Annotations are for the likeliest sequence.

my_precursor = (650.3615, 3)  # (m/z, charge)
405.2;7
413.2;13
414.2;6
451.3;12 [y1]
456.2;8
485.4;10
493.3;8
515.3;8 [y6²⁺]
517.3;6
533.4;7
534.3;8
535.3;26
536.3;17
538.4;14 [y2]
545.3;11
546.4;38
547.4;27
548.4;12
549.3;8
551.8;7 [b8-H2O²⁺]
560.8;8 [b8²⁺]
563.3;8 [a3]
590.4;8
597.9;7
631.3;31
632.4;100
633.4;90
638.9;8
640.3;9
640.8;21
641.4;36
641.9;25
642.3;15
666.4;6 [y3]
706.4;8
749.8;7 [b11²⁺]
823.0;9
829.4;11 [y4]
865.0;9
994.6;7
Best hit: SK(itraq8)AEAESLYQSK(itraq8)
Probability: 0.65
Precursor neutral mass: 1948.063 Da

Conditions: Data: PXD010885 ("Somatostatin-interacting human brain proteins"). The sample comes from Homo sapiens. Affinity capture interactome study identifying human brain proteins that bind somatostatin. Biotinylated SST28, SST14 and a truncated control peptide (SST14Δ7–10) were used as baits on streptavidin beads with frontal lobe extracts from three non-dementia brains; eluates were iTRAQ 8-plex labelled and pooled for relative quantitation. Sample conditions: material: brain frontal lobe extract; clinical group: non-dementia postmortem; extract: streptavidin affinity capture eluate with biotinylated somatostatin peptide baits; mixed baits: SST28, SST14, SST14Δ7–10 control. enzyme=trypsin. Acquisition: CID on Orbitrap Fusion ETD. Fragment masses are of low resolution, good to about 0.5 m/z.